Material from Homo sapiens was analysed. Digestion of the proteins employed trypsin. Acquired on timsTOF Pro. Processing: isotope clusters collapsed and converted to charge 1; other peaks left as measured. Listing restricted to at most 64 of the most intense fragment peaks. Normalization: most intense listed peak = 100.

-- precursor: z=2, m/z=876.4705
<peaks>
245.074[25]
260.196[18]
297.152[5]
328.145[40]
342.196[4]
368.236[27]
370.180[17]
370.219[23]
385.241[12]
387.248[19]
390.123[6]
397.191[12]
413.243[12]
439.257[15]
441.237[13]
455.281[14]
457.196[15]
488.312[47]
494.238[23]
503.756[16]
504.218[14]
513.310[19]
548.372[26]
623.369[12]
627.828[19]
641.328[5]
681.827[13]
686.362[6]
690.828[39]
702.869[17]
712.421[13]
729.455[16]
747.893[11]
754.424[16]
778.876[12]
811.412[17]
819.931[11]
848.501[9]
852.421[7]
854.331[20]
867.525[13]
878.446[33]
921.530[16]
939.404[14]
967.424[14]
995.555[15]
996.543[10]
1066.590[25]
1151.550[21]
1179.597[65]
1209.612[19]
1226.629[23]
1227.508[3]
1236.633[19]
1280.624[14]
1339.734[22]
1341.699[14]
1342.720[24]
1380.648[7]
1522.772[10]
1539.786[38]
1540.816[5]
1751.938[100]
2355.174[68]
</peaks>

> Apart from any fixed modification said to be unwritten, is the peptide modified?
Yes, modified as follows: carbamidomethylation on C6 and deamidation on N12.

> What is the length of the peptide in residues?
The peptide is 15 residues long.

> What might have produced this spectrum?
#1 LVEALC(+57.02)AEHQIN(+0.98)LIK 0.85

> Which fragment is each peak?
{"1751.938": "precursor", "488.312": "y4", "1539.786": "y13", "1066.590": "y9", "494.238": "internal-HQIN(+0.98)", "1226.629": "y10", "1151.550": "b10", "1209.612": "y10-NH3", "260.196": "y2", "811.412": "y14-NH3++", "729.455": "y6", "995.555": "y8", "681.827": "b12-NH3++", "712.421": "y6-NH3", "413.243": "b4", "819.931": "y14++", "1522.772": "y13-NH3", "686.362": "b6", "342.196": "b3"}

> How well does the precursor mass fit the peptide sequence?
The error is -1.3 ppm, given a calculated m/z of 876.4717.

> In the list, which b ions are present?
b3, b4, b6 and b10.

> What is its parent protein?
Small ribosomal subunit protein eS12 (RPS12, P25398), residues 64 to 78.

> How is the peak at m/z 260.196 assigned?
The m/z 260.196 peak is y2, meaning the last 2 residues (IK), charge 1+.